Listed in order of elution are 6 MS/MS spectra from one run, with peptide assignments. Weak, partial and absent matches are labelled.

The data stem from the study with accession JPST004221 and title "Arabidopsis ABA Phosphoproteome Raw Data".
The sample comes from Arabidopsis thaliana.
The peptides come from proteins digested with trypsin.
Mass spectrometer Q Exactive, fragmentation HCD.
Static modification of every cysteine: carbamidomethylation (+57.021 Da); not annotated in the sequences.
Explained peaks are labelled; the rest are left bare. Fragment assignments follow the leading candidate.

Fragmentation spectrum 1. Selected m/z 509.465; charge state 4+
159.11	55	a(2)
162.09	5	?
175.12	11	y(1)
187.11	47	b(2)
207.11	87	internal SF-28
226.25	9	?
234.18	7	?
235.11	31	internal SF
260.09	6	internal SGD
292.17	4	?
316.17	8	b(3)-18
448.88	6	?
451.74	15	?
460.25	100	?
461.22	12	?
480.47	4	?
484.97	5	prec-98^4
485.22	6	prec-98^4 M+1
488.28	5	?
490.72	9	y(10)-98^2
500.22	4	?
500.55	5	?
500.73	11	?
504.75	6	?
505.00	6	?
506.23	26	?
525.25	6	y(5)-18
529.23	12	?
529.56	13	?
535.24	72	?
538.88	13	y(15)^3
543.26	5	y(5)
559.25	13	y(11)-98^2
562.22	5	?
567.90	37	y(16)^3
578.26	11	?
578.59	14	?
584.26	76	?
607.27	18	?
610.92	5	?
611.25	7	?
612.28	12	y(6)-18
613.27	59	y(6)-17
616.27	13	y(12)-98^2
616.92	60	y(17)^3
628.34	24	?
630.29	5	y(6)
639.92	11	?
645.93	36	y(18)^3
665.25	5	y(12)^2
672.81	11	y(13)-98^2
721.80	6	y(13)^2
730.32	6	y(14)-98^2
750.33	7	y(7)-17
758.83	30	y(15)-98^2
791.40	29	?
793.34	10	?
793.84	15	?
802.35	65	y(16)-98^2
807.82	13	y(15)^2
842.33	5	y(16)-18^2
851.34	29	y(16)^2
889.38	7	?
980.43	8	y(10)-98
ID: VSFSGDLNHS[+79.9663]GSHSGSHSR - 55%; or VSFSGDLNHSGS[+79.9663]HSGSHSR - 35%; or VSFSGDLNHSGSHS[+79.9663]GSHSR - 5%
The doubt is over which residue is modified.

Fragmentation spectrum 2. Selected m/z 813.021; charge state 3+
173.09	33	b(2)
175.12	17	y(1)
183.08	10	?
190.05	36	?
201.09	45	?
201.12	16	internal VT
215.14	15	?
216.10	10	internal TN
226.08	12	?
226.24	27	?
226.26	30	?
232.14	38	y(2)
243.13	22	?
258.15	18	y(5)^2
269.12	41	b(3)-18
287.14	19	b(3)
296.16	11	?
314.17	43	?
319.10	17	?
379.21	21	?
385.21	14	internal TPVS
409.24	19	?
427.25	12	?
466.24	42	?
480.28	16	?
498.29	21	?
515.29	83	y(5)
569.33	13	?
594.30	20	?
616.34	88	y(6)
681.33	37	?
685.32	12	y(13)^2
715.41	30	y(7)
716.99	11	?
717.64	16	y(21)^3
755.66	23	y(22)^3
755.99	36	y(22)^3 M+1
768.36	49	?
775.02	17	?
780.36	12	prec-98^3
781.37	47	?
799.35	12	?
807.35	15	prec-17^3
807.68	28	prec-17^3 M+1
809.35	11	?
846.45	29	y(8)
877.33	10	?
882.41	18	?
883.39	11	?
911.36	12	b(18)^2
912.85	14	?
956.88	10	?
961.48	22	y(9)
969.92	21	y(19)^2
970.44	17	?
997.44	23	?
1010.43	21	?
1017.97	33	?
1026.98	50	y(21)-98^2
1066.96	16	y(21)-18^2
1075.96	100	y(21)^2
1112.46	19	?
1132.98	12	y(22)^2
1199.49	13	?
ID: ATNPDSNGSSHGT[+79.9663]GLDMVTPVSGR - 35%; or ATNPDSNGSS[+79.9663]HGTGLDMVTPVSGR - 25%; or ATNPDS[+79.9663]NGSSHGTGLDMVTPVSGR - 20%; or ATNPDSNGS[+79.9663]SHGTGLDMVTPVSGR - 15%
The doubt is over which residue is modified.

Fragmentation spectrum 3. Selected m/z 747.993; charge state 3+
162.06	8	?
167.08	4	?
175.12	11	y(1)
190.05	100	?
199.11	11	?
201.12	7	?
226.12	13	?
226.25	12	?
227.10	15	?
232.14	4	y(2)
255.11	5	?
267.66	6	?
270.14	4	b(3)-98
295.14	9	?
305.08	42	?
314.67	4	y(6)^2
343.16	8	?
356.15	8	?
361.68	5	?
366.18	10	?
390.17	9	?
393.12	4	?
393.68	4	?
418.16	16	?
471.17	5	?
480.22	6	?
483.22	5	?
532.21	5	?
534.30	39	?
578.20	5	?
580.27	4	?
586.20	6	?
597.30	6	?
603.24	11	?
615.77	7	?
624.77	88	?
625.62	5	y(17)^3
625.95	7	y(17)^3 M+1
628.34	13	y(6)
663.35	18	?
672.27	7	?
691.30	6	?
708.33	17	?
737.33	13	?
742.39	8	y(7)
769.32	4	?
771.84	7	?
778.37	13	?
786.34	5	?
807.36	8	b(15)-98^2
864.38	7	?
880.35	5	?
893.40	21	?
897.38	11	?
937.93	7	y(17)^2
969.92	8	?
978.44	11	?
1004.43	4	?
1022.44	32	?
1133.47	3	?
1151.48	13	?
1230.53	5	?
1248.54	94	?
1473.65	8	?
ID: S[+79.9663]SLPPSPCKES[+79.9663]AVNPLADGR - 40%; or S[+79.9663]SLPPS[+79.9663]PCKESAVNPLADGR - 20%; or SS[+79.9663]LPPSPCKES[+79.9663]AVNPLADGR - 15%; or SS[+79.9663]LPPS[+79.9663]PCKESAVNPLADGR - 5%
The doubt is over which residue is modified.

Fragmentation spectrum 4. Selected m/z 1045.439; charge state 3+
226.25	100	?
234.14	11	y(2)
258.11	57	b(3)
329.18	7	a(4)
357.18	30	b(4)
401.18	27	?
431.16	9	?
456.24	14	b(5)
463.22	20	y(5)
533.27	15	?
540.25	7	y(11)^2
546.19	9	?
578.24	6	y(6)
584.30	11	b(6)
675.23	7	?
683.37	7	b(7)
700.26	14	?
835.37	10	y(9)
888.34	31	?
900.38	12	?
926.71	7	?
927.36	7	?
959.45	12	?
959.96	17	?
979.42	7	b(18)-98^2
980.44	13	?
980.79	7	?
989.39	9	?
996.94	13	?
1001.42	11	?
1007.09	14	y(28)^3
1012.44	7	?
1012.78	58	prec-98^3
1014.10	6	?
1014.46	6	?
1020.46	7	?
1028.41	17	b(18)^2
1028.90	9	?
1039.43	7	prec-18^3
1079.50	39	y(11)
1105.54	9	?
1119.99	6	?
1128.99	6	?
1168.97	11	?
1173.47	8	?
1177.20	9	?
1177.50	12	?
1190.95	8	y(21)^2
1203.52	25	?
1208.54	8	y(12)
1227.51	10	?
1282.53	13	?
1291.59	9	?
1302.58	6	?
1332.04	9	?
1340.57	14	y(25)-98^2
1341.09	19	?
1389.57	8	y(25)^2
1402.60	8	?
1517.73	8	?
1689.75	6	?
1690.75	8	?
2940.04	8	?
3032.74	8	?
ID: DAAVVQVAS[+79.9663]SEHKS[+79.9663]ENNEPFSGLDGGDSK - 35%; or DAAVVQVASS[+79.9663]EHKS[+79.9663]ENNEPFSGLDGGDSK - 30%; or DAAVVQVAS[+79.9663]S[+79.9663]EHKSENNEPFSGLDGGDSK - 20%
The doubt is over which residue is modified.

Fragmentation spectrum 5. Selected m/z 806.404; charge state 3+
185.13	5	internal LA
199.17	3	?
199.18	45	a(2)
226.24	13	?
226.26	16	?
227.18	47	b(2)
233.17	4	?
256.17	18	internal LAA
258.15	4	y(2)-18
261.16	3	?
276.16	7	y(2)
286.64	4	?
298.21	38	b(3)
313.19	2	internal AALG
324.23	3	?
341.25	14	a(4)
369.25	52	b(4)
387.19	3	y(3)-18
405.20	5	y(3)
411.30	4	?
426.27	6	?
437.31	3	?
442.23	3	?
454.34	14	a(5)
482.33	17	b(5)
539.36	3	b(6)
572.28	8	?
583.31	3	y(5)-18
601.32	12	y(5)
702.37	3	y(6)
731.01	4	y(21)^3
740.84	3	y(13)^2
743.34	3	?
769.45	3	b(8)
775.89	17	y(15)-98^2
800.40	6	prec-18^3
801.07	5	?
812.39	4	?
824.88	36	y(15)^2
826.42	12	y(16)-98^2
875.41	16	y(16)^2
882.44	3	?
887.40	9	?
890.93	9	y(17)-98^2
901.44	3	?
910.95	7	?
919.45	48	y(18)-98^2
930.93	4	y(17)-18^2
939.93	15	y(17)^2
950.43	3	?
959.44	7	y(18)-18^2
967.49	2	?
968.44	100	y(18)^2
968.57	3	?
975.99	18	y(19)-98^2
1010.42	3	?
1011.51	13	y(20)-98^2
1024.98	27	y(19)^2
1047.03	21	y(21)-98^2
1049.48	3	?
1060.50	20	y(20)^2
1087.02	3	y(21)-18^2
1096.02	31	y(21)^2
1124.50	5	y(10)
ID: LLAALGETPAAERPASS[+79.9663]TPVEEK - 45%; or LLAALGETPAAERPAS[+79.9663]STPVEEK - 45%; or LLAALGETPAAERPASST[+79.9663]PVEEK - 5%
The doubt is over which residue is modified.

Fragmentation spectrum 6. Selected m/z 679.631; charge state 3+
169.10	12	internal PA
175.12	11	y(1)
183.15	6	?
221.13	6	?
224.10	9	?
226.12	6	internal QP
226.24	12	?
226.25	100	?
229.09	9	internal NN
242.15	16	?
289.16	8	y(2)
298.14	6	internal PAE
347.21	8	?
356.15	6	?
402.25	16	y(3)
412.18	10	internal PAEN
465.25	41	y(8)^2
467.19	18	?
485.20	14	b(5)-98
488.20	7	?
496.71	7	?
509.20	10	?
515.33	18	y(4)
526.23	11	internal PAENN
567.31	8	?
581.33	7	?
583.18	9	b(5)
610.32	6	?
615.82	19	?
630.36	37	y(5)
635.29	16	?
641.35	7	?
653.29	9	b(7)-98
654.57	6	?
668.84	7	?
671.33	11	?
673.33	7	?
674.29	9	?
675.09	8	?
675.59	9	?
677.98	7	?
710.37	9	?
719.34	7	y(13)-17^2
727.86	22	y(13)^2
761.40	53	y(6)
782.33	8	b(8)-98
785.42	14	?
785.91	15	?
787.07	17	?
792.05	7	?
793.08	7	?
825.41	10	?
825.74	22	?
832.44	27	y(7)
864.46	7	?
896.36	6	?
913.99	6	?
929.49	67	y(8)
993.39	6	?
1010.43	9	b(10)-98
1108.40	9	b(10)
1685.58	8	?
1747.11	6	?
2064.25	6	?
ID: ES[+79.9663]ASQPAENNPAMDLINR - 50%; or ESAS[+79.9663]QPAENNPAMDLINR - 50%
The doubt is over which residue is modified.